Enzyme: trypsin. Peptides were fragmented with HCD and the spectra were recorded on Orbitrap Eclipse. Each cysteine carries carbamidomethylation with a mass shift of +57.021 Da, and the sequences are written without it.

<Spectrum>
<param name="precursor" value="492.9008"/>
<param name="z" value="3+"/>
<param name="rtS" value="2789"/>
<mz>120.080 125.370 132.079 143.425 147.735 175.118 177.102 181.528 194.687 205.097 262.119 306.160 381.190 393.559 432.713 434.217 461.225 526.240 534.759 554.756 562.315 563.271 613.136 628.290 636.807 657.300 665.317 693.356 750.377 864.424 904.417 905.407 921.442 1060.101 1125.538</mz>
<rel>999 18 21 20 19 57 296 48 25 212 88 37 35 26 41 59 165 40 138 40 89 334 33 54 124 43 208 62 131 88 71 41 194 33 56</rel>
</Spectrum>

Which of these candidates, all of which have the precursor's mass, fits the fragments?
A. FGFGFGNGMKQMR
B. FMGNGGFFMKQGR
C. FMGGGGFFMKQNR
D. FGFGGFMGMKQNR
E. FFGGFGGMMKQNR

Best fit: A

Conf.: 0.99
Fragment annotation: 120.080 (F immonium); 175.118 (y1); 177.102 (a2); 205.097 (b2); 262.119 (int(GFG)); 306.160 (y2); 432.713 (y7++); 434.217 (y3); 461.225 (y8++); 526.240 (y9-NH3++); 534.759 (y9++); 554.756 (y10-NH3++); 562.315 (y4); 563.271 (y10++); 628.290 (y11-NH3++); 636.807 (y11++); 665.317 (y12++); 693.356 (y5); 750.377 (y6); 864.424 (y7); 904.417 (y8-NH3); 921.442 (y8); 1125.538 (y10)